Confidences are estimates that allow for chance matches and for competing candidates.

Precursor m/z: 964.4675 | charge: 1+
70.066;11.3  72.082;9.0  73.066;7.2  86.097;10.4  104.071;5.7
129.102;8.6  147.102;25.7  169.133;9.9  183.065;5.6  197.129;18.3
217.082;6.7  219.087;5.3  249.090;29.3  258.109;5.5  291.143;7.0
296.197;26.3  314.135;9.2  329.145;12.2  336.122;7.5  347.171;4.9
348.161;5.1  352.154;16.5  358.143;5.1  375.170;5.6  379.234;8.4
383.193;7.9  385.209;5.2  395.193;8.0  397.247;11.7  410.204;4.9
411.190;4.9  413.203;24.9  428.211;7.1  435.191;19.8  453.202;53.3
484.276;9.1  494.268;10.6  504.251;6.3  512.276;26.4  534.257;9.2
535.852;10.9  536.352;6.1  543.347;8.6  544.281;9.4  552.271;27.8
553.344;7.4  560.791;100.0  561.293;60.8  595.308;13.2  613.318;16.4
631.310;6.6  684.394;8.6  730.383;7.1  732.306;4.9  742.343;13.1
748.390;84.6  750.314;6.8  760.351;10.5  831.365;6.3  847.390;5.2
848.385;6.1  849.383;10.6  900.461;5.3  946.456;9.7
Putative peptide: SEPVVTM(+15.99)SV (prob. 99%)
Mods: oxidation on M7
Theoretical neutral mass: 963.4583 Da
Mass error: +2.0 ppm
Share of listed intensity explained: 57%
Backbone bonds with an ion: 7 of 8
Precursor neutral mass: 963.460 Da
Ion assignments:
748.390: y7
453.202: y4
249.090: TM(+15.99) internal
552.271: y5
512.276: b5
296.197: PVV internal
413.203: b4
435.191: y4-H2O
197.129: PV internal
352.154: y3
613.318: b6
595.308: b6-H2O
742.343: b7-H2O
397.247: PVVT internal
70.066: imm P
760.351: b7
169.133: PV-CO internal
946.456: parent-H2O
544.281: PVVTM(+15.99) internal
534.257: y5-H2O
314.135: b3
484.276: a5
72.082: imm V
684.394: y7-CH4SO
395.193: b4-H2O
336.122: TM(+15.99)S internal
730.383: y7-H2O
217.082: b2
631.310: PVVTM(+15.99)S internal
847.390: b8
385.209: a4
348.161: VTM(+15.99) internal

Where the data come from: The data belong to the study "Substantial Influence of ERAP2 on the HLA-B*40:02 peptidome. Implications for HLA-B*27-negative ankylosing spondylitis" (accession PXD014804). Origin (species): Homo sapiens. Conditions of this sample: strain: HMy2.C1R transfected with HLA-B*40:02; material: B lymphoblastoid cells; extract: HLA class I-bound peptides (W6/32 immunoaffinity, acid elution). These peptides were analyzed without prior protease digestion. The peptide ions were fragmented by HCD; the mass spectrometer was Q Exactive.